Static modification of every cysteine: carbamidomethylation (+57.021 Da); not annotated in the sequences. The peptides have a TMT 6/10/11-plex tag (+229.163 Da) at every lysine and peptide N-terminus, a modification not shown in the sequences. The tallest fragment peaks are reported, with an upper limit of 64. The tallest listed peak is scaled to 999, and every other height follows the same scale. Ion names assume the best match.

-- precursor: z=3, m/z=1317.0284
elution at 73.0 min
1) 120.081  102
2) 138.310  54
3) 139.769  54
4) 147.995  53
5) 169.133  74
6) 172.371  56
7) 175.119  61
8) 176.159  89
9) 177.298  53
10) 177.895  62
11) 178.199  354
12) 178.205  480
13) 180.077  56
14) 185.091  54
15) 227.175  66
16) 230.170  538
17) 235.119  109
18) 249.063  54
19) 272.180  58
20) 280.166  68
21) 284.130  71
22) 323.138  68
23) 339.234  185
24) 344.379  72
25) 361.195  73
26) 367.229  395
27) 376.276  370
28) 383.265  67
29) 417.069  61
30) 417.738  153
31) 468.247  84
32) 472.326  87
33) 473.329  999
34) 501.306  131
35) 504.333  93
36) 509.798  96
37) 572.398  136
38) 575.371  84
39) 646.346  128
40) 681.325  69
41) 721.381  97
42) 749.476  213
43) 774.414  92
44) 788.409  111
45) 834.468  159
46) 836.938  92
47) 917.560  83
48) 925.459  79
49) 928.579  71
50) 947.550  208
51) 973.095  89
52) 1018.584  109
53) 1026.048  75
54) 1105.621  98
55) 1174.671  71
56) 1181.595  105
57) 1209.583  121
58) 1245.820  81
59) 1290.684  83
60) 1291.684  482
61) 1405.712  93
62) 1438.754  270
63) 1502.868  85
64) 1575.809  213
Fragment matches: 120.08 immonium F; 185.09 int PS; 227.18 int LL; 230.17 tag ion; 235.12 int HP; 339.23 a1+; 361.20 b4++; 367.23 b1+; 376.28 y1+; 417.74 b5++; 468.25 int PQEL; 473.33 y2+; 509.80 b7++; 572.40 y3+; 646.35 b10++; 721.38 b4+; 788.41 b12++; 834.47 b5+; 836.94 b13++; 928.58 y6+; 947.55 b6+; 1018.58 b7+; 1026.05 b17-H2O++; 1105.62 b8+; 1291.68 b10+; 1438.75 b11+; 1575.81 b12+
Top candidate: HPQELLASADFHPVPSIIGFNNDEYGWIVPK, probability 90%
Modifications: only the fixed ones
Molecular formula: C179[13C]8H276N42[15N]2O50
Explained intensity: 60%
Observed mass: 3948.063 Da
Stretches of unproven order: P2-E4, A9-D10, V14-Y25, G26-I28

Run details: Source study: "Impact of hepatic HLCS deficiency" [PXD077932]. The sample comes from Mus musculus. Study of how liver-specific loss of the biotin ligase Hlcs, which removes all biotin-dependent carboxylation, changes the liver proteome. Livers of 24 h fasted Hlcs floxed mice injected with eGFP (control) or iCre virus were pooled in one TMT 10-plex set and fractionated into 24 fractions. Recorded for this sample: run type: fraction series; material: liver; genotype: Hlcs floxed; time: 24 h fasted; tmt mix: eGFP-injected control and iCre-injected Hlcs liver knockout; fraction: 10. For digestion, trypsin was used. The mass spectrometer used was Orbitrap Fusion Lumos, with HCD as the fragmentation method.